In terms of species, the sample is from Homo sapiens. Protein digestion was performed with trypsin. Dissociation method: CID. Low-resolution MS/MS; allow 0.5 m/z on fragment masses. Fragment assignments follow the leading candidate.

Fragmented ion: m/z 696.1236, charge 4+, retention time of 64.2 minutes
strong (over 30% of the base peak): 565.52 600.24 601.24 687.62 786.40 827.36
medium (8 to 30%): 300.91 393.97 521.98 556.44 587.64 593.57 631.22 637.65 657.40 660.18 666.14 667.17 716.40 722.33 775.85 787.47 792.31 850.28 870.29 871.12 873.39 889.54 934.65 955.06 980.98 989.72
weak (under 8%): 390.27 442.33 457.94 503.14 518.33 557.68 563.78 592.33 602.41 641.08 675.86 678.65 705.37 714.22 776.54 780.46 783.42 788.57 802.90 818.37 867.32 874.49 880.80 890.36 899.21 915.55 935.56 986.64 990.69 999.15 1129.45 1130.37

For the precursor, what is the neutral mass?
The value is 2780.465 Da, the product of (m/z − 1.00728) and 4.

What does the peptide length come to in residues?
Length: 25 residues.

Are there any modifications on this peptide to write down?
Yes. To be listed: a TMT 6/10/11-plex tag on the N-terminus.

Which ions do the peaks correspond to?
390.27 -> y4; 503.14 -> y5 +I; 600.24 -> y6 +P; 873.39 -> y8 +SW; 666.14 -> y13^2; 827.36 -> y16^2 +PQP; 870.29 -> y17^2 +S; 934.65 -> y18^2 +Q; 442.33 -> b2 +[+229.1629]-IV; 657.40 -> b5 +SAG; 1129.45 -> b9; 565.52 -> b9^2; 775.85 -> b13^2; 955.06 -> b17^2; 705.37 -> y14-18^2; 889.54 -> b16-18^2; 300.91 -> y6^2 or b4^2; 393.97 -> y7^2 or b6^2; 786.40 -> y7 or b6; 989.72 -> b18-18^2 or y19-18^2; 601.24 -> y6 13C; 874.49 -> y8 13C; 1130.37 -> b9 13C

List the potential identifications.
[+229.1629]-IVSAGEQQSPQPVSSALSWPITGGR (0.99)

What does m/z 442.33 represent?
That peak, m/z 442.33, is b2: the first 2 residues (IV), charge 1+.

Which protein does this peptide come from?
Lethal(2) giant larvae protein homolog 1 (LLGL1, Q15334), residues 412 to 436.

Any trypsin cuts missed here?
No missed sites.